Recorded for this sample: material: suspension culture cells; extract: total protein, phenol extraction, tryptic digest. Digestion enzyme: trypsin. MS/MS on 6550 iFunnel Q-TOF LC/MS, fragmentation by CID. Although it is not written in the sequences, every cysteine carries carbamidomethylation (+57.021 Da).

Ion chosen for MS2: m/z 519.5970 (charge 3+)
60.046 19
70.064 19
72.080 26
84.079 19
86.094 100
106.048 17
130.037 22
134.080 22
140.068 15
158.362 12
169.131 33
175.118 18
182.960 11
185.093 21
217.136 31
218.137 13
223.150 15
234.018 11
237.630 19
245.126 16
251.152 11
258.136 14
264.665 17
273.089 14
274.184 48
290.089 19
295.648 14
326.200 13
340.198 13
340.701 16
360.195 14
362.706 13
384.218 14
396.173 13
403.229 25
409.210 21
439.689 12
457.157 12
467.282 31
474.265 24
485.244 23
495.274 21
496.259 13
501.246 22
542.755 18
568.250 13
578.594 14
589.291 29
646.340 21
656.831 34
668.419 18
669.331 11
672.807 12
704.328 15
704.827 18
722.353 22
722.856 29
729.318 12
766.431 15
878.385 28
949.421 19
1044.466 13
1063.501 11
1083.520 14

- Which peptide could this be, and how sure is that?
  IMLHLASSDDAEVR
Confidence in the match: very strong

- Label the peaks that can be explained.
  175.118 is y1 +R; 274.184 is y2 +V; 403.229 is y3 +E; 474.265 is y4 +A; 589.291 is y5 +D; 704.328 is y6 +D; 396.173 is y7^2 +S; 878.385 is y8 +S; 439.689 is y8^2; 949.421 is y9 +A; 656.831 is y12^2 +LHL; 722.353 is y13^2 +M; 495.274 is b4; 340.198 is b6^2 +LA; 766.431 is b7 +S; 1083.520 is b10 +SDD; 217.136 is a2; 467.282 is a4; 72.080 is V immonium; 86.094 is L/I immonium; 722.856 is y13^2 isotope

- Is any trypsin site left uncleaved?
  Zero missed sites.

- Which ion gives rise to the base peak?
  The ion L/I immonium accounts for m/z 86.094: the immonium ion of leucine or isoleucine.